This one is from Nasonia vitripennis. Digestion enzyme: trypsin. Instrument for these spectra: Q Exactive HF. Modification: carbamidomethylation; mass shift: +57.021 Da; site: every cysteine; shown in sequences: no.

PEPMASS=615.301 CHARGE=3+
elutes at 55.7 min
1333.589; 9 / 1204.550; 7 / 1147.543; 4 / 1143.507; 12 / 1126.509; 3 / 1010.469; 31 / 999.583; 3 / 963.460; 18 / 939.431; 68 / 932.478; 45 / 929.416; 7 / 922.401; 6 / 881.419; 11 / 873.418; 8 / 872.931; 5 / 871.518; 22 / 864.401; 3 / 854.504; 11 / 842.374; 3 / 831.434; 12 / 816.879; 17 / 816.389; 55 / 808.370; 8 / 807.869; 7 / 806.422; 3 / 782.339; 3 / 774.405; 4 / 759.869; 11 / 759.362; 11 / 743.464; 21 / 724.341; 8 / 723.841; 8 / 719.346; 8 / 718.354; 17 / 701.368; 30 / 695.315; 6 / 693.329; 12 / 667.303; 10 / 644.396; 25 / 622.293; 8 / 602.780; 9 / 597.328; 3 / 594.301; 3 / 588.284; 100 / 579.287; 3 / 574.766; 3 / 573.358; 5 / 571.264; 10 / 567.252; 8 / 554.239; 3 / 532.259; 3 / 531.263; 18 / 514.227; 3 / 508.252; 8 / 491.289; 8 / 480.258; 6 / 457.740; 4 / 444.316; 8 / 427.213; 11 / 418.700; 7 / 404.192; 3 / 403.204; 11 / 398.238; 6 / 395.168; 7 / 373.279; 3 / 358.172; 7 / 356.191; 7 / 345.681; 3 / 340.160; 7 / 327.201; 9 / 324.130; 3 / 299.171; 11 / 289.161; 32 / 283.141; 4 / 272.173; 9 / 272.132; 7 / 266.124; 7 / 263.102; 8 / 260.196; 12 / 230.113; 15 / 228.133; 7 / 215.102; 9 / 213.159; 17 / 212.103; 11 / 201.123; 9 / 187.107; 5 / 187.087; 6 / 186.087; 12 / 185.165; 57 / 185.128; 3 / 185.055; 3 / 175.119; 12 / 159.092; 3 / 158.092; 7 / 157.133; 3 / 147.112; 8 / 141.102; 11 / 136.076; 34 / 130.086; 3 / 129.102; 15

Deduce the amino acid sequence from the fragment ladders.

With m/z 615.301 and charge 3+, the precursor has a neutral mass of 1842.881 Da.

y series, C-terminal end first, starting from the mass of water plus a proton (19.018):
y1 175.119: +156.101 = R
y2 289.161: +114.042 = N
y3 403.204: +114.043 = N
y4 531.263: +128.059 = Q
y5 588.284: +57.021 = G
y6 701.368: +113.084 = L/I
y7 816.389: +115.021 = D
y8 963.460: +147.071 = F
End of the y ladder to MH+: 880.43 = a stretch that the mass alone does not identify

b series, read from the N-terminus, starting from a proton (1.007):
b2 215.102: +214.095 = a gap (could be D + V, in either order)
b? 718.354: +503.252 = a stretch that the mass alone does not identify
b? 881.419: +163.065 = Y
b? 1143.507: +262.088 = a gap (could be D + F, or M + M, in either order)

Putting the steps together: <gap 214.095><gap 503.252>YFDLGQNNR. This is not a full sequence. Mass does not tell L from I, so L stands for either.

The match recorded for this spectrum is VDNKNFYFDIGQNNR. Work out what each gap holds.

214.095 Da is VD, whose residues add up to 214.095.
503.252 Da is NKNF, whose residues add up to 503.249.
Whole peptide: calculated 1842.865 Da, measured 1842.881.

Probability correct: 0.90
Identified fragments:
588.284 y5
816.389 y7
136.076 Imm-Y
289.161 y2
1010.469 b8-H2O
701.368 y6
531.263 y4
963.460 y8
718.354 b6
1143.507 b9
175.119 y1
881.419 b7
403.204 y3
299.171 internal-IGQ
571.264 y5-NH3
215.102 b2
358.172 internal-DNK
158.092 y1-NH3
272.132 y2-NH3
187.107 a2
Probably co-isolated: VLNAIEGHAPFQYDNR [z=3] - b2 213.159, b3 327.201, b4 398.238, y4 567.252, y5 695.315, y6 842.374, y7 939.431, y10 1204.550, y11 1333.589